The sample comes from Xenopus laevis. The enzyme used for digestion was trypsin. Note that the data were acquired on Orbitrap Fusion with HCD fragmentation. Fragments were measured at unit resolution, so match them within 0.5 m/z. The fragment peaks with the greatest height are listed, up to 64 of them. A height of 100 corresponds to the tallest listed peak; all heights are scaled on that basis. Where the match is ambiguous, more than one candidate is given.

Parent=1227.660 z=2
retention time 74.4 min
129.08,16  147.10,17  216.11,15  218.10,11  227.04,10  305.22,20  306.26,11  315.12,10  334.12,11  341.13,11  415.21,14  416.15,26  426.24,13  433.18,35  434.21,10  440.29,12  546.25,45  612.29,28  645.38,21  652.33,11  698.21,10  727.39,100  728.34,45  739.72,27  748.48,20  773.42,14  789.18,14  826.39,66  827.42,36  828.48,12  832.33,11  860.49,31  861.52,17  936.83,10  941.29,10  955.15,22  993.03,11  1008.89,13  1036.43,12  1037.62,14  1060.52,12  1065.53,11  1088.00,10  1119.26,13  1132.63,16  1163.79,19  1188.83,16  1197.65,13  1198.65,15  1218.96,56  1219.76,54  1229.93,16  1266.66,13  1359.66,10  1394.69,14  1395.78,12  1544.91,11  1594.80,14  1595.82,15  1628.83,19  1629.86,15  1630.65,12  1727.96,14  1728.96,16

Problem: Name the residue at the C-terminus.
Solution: Lysine [K].

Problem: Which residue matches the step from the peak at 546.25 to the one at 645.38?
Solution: That is a gap of 99.13, so it matches valine (V) (residue mass 99.07).

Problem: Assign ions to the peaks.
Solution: [(727.39, "b7"), (826.39, "b8"), (1218.96, "parent-H2O 2+"), (728.34, "b7 M+1"), (546.25, "y5"), (827.42, "b8 M+1"), (433.18, "y4"), (860.49, "y8"), (612.29, "b6"), (416.15, "y4-NH3"), (955.15, "b18 2+"), (645.38, "y6"), (305.22, "y3"), (748.48, "b14 2+"), (1628.83, "y15"), (861.52, "y8 M+1"), (147.10, "y1"), (1728.96, "y16 M+1"), (129.08, "y1-H2O"), (1595.82, "b15 M+1"), (1629.86, "y15 M+1"), (1727.96, "y16"), (415.21, "y4-H2O"), (773.42, "y7"), (1594.80, "b15"), (1394.69, "b13"), (1266.66, "b12"), (1119.26, "b21 2+"), (440.29, "b4"), (1395.78, "b13 M+1"), (1060.52, "y10"), (1036.43, "b10"), (218.10, "y2"), (434.21, "y4 M+1")]

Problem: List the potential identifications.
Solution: VALRGDDVPLTEQTVSQVLQSAK, 99%